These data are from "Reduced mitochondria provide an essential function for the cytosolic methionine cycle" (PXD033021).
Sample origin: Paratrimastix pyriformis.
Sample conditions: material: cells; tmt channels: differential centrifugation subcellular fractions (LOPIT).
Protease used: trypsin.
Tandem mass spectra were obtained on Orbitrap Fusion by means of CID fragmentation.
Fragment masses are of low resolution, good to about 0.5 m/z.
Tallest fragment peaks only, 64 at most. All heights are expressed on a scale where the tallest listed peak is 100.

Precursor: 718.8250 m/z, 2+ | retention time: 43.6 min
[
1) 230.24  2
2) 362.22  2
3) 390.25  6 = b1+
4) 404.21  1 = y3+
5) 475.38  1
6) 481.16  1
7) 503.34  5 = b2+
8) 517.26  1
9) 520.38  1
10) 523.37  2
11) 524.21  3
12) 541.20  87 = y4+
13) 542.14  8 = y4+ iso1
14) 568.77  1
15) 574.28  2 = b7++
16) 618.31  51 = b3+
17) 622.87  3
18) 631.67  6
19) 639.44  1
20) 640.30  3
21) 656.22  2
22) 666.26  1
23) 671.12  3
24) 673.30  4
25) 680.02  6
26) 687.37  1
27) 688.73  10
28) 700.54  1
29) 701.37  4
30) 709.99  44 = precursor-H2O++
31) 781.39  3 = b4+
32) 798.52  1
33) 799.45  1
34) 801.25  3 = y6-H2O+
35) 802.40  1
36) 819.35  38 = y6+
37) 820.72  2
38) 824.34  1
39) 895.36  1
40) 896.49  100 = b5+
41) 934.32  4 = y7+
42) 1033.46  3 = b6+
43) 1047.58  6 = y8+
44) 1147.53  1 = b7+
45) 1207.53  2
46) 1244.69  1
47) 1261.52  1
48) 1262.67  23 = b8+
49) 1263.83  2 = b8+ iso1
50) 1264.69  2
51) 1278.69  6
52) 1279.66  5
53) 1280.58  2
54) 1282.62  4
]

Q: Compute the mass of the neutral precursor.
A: The m/z less the proton mass (1.00728), all multiplied by 2, is 1435.635 Da.

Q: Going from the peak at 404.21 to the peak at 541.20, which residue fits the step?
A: Here the gap is 136.99, a match for histidine (H) with its residue mass of 137.06.

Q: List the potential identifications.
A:
#1 [TMT6plex]-C[Carbamidomethyl]LDYDHNDR: 99%

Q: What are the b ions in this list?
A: b1, b2, b3, b4, b5, b6, b7 and b8.

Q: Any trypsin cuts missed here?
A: No missed sites.